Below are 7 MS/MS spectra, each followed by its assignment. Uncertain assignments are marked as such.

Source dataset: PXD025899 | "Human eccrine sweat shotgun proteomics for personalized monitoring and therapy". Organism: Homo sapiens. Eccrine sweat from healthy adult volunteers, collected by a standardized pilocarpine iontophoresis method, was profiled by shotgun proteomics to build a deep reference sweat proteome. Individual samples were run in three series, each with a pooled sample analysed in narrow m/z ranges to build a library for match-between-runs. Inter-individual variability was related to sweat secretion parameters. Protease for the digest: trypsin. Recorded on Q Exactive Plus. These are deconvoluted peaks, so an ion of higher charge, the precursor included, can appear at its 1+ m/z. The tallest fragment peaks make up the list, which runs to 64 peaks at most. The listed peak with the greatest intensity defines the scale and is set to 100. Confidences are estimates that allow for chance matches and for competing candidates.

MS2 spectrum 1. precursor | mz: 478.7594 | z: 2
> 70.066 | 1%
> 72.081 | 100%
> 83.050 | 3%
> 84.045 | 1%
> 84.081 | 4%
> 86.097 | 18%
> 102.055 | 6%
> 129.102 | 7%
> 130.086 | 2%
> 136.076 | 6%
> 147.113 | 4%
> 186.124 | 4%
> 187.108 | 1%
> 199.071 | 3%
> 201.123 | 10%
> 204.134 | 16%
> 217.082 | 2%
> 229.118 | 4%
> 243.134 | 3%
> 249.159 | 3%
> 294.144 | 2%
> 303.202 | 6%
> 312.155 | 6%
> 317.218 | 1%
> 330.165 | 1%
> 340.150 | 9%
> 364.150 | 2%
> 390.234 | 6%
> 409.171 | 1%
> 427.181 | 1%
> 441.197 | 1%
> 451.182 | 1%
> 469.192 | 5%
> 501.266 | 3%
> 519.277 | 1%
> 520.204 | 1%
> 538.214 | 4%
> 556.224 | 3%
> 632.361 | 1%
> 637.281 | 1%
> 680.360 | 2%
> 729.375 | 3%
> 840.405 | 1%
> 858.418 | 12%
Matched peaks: 147.113 is y1 +K; 204.134 is y2 +G; 317.218 is y3 +L; 680.360 is y6 +SEF; 129.102 is y1-18; 130.086 is y1-17; 186.124 is y2-18; 187.108 is y2-17; 249.159 is a2; 84.045 is imm(E-18); 84.081 is imm(K-17); 86.097 is imm(L/I); 102.055 is imm(E); 136.076 is imm(Y)
Peptide matches:
1. LYSEFLGK, 75%
2. something else, 25%

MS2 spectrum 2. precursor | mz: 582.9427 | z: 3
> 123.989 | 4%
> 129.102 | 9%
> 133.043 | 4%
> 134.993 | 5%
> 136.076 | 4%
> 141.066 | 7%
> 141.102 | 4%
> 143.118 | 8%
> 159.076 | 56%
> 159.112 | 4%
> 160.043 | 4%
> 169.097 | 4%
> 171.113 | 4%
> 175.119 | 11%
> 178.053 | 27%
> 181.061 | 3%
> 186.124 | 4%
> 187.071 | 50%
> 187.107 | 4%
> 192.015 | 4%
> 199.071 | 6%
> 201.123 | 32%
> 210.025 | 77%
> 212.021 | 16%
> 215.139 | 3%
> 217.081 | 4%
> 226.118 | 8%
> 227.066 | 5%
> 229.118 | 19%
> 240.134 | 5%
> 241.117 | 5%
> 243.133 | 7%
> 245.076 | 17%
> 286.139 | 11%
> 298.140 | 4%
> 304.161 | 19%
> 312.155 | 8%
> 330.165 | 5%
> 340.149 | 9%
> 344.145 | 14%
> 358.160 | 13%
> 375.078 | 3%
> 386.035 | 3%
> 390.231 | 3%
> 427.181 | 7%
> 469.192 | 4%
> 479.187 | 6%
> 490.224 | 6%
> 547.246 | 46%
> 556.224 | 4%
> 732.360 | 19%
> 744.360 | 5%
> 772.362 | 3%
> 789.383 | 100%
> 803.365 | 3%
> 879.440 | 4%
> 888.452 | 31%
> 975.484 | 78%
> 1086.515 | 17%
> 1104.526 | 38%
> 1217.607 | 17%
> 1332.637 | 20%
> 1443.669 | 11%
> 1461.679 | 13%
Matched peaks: 175.119 is y1 +R; 304.161 is y2 +E; 490.224 is y4 +GE; 547.246 is y5 +G; 732.360 is y6 +K[+57.0215]; 789.383 is y7 +G; 888.452 is y8 +V; 975.484 is y9 +S; 1104.526 is y10 +E; 1217.607 is y11 +L; 1332.637 is y12 +D; 1461.679 is y13 +E; 187.071 is b2 +DA; 286.139 is b3 +V; 1443.669 is b14; 772.362 is y7-17; 1086.515 is y10-18; 159.076 is a2; 143.118 is internal-AV-28; 159.112 is internal-SV-28; 169.097 is internal-SV-18; 171.113 is internal-AV; 187.107 is internal-SV; 199.071 is internal-ES-18; 201.123 is internal-VE-28; 215.139 is internal-LE-28; 217.081 is internal-ES; 227.066 is internal-ED-18; 229.118 is internal-VE; 243.133 is internal-LE; 245.076 is internal-ED; 312.155 is internal-LES-18; 330.165 is internal-LES; 340.149 is internal-EDL-18; 344.145 is internal-VED; 358.160 is internal-EDL
Peptide matches:
1. DAVEDLESVGK[+57.0215]GGEER, 75%
2. something else, 25%

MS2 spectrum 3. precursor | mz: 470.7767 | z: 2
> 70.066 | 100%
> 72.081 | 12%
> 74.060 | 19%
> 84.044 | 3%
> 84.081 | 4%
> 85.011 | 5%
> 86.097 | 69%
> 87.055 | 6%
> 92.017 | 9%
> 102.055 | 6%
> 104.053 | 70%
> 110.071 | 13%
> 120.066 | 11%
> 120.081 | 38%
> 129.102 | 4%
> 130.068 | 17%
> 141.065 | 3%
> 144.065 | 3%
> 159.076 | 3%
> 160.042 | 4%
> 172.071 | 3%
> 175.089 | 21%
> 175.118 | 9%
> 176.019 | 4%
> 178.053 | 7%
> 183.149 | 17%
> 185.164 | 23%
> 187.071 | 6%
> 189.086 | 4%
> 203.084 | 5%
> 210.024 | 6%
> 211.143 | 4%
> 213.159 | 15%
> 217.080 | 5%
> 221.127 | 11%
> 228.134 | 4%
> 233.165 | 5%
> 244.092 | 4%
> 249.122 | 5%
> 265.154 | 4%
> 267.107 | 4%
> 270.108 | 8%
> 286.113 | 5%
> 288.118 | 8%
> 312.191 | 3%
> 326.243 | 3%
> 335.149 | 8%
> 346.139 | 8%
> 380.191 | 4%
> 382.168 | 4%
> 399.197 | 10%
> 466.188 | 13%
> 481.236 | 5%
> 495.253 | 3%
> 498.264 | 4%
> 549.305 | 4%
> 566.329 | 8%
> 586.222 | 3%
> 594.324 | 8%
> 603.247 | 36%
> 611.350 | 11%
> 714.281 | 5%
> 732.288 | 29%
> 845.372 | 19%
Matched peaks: 120.066 is y1 +T; 213.159 is b2 +LV; 326.243 is b3 +I; 611.350 is b6 +NGN; 102.055 is y1-18; 312.191 is y3-18; 594.324 is b6-17; 185.164 is a2; 286.113 is internal-NGN; 399.197 is internal-INGN; 70.066 is imm(P); 72.081 is imm(V); 74.060 is imm(T); 86.097 is imm(L/I); 87.055 is imm(N)
Peptide matches:
1. LVINGNPIT, 40%
2. something else, 60%

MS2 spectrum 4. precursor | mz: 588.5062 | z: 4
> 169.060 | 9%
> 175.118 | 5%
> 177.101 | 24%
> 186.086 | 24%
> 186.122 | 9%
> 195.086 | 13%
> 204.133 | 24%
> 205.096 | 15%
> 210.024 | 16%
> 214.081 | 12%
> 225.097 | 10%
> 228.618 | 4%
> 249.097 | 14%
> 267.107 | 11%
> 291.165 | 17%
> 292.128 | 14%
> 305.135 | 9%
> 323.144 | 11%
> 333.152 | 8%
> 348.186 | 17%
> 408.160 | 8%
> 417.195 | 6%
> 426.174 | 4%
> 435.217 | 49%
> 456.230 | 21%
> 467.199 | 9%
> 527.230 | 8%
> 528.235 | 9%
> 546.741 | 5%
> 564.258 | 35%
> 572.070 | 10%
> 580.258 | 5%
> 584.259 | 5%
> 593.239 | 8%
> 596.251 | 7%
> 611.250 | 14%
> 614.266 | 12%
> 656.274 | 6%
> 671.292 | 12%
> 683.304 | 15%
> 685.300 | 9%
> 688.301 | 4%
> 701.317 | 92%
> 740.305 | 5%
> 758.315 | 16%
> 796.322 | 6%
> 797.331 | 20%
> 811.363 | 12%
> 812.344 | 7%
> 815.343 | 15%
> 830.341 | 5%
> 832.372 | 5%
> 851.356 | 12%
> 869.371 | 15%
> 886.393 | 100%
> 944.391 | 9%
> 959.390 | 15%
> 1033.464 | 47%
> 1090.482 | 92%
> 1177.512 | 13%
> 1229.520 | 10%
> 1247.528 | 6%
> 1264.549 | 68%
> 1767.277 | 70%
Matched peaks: 204.133 is y2 +GK; 291.165 is y3 +S; 348.186 is y4 +G; 435.217 is y5 +S; 564.258 is y6 +E; 701.317 is y7 +H; 886.393 is y9 +GQ; 1033.464 is y10 +F; 1090.482 is y11 +G; 1177.512 is y12 +S; 1264.549 is y13 +S; 869.371 is y19(2+); 292.128 is b3 +SGF; 614.266 is b6 +GQH; 671.292 is b7 +G; 758.315 is b8 +S; 815.343 is b9 +G; 959.390 is b11 +SG; 186.122 is y2-18; 683.304 is y7-18; 811.363 is y8-18; 812.344 is y8-17; 580.258 is y12-18(2+); 1247.528 is y13-17; 688.301 is y14-17(2+); 596.251 is b6-18; 740.305 is b8-18; 797.331 is b9-18; 177.101 is internal-GF-28; 186.086 is internal-GQ; 195.086 is internal-HG; 205.096 is internal-GF; 249.097 is internal-HE-18; 267.107 is internal-HE; 323.144 is internal-GQH; 333.152 is internal-FGQ
Peptide matches:
1. SGFGQHGSGSGQSSGFGQHESGSGK, 99%

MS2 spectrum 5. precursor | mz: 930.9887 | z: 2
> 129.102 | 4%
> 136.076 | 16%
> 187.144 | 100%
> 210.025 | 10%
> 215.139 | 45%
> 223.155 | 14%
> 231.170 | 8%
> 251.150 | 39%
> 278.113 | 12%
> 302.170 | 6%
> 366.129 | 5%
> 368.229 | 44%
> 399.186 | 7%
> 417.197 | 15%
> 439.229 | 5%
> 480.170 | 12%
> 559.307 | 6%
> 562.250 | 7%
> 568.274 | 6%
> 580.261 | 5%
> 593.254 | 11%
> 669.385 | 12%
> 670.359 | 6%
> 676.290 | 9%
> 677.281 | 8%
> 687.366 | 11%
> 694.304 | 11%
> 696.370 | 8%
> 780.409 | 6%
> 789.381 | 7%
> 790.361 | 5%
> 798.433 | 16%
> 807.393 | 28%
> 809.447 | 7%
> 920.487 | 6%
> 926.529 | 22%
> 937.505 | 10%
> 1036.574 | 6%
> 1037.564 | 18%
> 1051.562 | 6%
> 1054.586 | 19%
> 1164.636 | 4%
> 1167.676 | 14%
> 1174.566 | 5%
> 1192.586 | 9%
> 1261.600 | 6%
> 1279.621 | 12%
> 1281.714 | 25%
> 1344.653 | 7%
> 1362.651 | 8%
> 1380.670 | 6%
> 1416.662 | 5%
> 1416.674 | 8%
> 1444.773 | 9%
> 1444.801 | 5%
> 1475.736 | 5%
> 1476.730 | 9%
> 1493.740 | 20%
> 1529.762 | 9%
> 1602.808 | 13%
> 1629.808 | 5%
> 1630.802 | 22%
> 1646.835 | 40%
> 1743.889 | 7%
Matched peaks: 231.170 is y2 +LV; 368.229 is y3 +H; 669.385 is y6 +STL; 798.433 is y7 +E; 926.529 is y8 +K; 1054.586 is y9 +Q; 1167.676 is y10 +I; 1281.714 is y11 +N; 1444.773 is y12 +Y; 780.409 is y13(2+) +D; 1646.835 is y14 +S; 215.139 is b2 +TL; 302.170 is b3 +S; 417.197 is b4 +D; 580.261 is b5 +Y; 694.304 is b6 +N; 807.393 is b7 +I; 1192.586 is b10 +QKE; 1279.621 is b11 +S; 1380.670 is b12 +T; 1493.740 is b13 +L; 1630.802 is b14 +H; 1743.889 is b15 +L; 1036.574 is y9-18; 1037.564 is y9-17; 1629.808 is y14-17; 399.186 is b4-18; 562.250 is b5-18; 676.290 is b6-18; 677.281 is b6-17; 789.381 is b7-18; 790.361 is b7-17; 1174.566 is b10-18; 1261.600 is b11-18; 1362.651 is b12-18; 1475.736 is b13-18; 1476.730 is b13-17; 187.144 is a2; 1602.808 is a14; 223.155 is internal-LH-28; 251.150 is internal-LH; 278.113 is internal-YN; 366.129 is internal-SDY; 439.229 is internal-STLH; 480.170 is internal-SDYN; 136.076 is imm(Y)
Peptide matches:
1. TLSDYNIQKESTLHLV, 99%

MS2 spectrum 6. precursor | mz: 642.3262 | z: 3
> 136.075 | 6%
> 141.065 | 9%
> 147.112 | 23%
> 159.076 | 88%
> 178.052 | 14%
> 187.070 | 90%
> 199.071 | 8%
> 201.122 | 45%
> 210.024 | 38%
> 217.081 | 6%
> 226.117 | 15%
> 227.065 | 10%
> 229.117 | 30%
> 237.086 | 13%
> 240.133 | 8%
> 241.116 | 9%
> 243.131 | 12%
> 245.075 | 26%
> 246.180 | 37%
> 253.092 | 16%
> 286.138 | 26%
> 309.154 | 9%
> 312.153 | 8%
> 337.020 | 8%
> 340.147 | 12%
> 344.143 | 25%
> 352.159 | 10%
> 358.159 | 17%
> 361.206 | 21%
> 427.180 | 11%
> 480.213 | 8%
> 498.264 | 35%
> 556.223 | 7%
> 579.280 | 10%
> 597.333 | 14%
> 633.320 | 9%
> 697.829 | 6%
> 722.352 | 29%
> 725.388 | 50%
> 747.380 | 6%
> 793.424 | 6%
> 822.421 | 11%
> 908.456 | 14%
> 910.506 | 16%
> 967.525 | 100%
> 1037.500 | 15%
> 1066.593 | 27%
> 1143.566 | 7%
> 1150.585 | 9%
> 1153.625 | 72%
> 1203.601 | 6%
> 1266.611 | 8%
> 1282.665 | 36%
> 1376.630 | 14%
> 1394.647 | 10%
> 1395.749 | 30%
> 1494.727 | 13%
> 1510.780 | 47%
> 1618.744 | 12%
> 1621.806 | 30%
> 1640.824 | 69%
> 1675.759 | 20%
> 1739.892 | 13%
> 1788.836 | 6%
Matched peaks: 147.112 is y1 +K; 246.180 is y2 +V; 361.206 is y3 +D; 498.264 is y4 +H; 597.333 is y5 +V; 725.388 is y7 +GA; 910.506 is y8 +K[+57.0215]; 967.525 is y9 +G; 1066.593 is y10 +V; 1153.625 is y11 +S; 1282.665 is y12 +E; 1395.749 is y13 +L; 1510.780 is y14 +D; 187.070 is b2 +DA; 286.138 is b3 +V; 633.320 is y12-17(2+); 747.380 is y14-17(2+); 1621.806 is y15-18; 159.076 is a2; 199.071 is internal-ES-18; 201.122 is internal-VE-28; 217.081 is internal-ES; 227.065 is internal-ED-18; 229.117 is internal-VE; 243.131 is internal-LE; 245.075 is internal-ED; 253.092 is internal-HD; 340.147 is internal-EDL-18; 344.143 is internal-VED; 352.159 is internal-VHD; 358.159 is internal-EDL
Peptide matches:
1. DAVEDLESVGK[+57.0215]GAVHDVK, 75%
2. something else, 25%

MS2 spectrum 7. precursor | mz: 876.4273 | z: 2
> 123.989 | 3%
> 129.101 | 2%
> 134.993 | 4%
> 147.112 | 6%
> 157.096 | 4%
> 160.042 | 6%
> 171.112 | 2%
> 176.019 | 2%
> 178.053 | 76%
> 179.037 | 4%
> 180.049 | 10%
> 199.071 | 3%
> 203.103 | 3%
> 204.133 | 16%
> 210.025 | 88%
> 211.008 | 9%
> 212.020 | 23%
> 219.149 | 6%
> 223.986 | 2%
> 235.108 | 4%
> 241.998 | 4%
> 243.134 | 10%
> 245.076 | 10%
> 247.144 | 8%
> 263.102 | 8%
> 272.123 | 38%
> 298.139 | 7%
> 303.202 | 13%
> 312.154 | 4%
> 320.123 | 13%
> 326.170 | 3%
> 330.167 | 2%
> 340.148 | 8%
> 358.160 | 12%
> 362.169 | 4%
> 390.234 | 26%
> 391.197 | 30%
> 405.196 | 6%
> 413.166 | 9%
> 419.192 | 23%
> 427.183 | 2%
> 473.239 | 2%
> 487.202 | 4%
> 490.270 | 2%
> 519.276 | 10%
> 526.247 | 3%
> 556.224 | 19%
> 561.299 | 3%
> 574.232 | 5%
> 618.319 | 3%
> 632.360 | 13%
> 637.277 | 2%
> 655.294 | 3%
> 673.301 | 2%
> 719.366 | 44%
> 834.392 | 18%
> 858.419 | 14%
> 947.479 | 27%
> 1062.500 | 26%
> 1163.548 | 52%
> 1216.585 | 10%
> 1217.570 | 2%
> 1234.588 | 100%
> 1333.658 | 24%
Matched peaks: 405.196 is y4; 561.299 is y5 +R; 618.319 is y6 +G; 719.366 is y7 +T; 834.392 is y8 +D; 947.479 is y9 +L; 1062.500 is y10 +D; 1163.548 is y11 +T; 1234.588 is y12 +A; 1333.658 is y13 +V; 157.096 is b2 +VG; 272.123 is b3 +D; 419.192 is b4 +F; 203.103 is y2-18; 1216.585 is y12-18; 1217.570 is y12-17; 129.101 is a2; 391.197 is a4; 171.112 is internal-VA; 219.149 is internal-FV-28; 235.108 is internal-DF-28; 247.144 is internal-FV; 263.102 is internal-DF; 312.154 is internal-TDL-18; 320.123 is internal-GDF; 330.167 is internal-TDL; 362.169 is internal-DFV
Peptide matches:
1. VGDFVATDLDTGRPSTT, 99%